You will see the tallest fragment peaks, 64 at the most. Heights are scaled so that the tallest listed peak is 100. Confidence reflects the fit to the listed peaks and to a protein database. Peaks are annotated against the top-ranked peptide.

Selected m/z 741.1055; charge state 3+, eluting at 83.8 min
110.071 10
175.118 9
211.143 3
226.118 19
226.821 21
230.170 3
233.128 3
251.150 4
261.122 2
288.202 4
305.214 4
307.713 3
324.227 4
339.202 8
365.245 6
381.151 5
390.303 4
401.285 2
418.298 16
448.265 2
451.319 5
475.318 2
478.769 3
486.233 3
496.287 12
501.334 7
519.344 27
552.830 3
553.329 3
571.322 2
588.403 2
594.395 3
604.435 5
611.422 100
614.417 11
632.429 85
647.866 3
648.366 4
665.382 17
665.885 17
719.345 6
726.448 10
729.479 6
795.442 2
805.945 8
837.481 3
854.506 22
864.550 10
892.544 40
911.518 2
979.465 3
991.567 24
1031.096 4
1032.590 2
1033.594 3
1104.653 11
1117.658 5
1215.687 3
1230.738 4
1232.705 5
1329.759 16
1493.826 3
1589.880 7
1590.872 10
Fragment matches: {"y1 +R": 175.12, "y2 +I": 288.20, "y3 +I": 401.29, "y5 +PL": 611.42, "y6 +D": 726.45, "y7 +Q": 854.51, "y8 +H": 991.57, "y8^2": 496.29, "y9 +L": 1104.65, "y9^2": 552.83, "y10 +Q": 1232.71, "y11 +P": 1329.76, "y11^2": 665.38, "y13 +PY": 1589.88, "y13^2": 795.44, "b1 +[TMTpro]-L": 418.30, "b2 +T": 519.34, "b3 +L": 632.43, "b4 +P": 729.48, "b5 +Y": 892.54, "b7 +PQ": 1117.66, "b8 +L": 1230.74, "b11^2 +HQD": 805.95, "y5-NH3": 594.40, "y7-NH3": 837.48, "y10-NH3": 1215.69, "b2-H2O": 501.33, "b3-H2O": 614.42, "a1": 390.30, "a3": 604.44, "a5": 864.55, "internal LP": 211.14, "internal PQ": 226.12, "internal PY-CO": 233.13, "internal LH": 251.15, "internal PY": 261.12, "internal PLI": 324.23, "internal PQL": 339.20, "internal HQD": 381.15, "internal PYPQ": 486.23, "internal PQLHQD": 719.35, "imm H": 110.07, "tag ion": 305.21, "y9^2 13C": 553.33, "y11^2 13C": 665.89, "y13 13C": 1590.87}
Proposed sequence: [TMTpro]-LTLPYPQLHQDPLIIR
How sure: firm, 99%
Chemical formula: C98[13C]7H170N24[15N]2O26; Calculated monoisotopic mass: 2220.2955 Da; Precursor error: -0.4 ppm; Bonds covered: 14 of 15; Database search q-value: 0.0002; Residues whose order the peaks leave open: P12-L13

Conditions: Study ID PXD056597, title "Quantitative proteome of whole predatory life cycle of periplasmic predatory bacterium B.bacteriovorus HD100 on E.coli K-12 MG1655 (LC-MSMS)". Species of origin: Bdellovibrio bacteriovorus HD100. Recorded for this sample: strain: HD100 and K-12 MG1655; material: cell pellet; genotype: wild type; medium: Ca/HEPES buffer. Digestion of the proteins employed trypsin. Mass spectrometer: Orbitrap Fusion Lumos.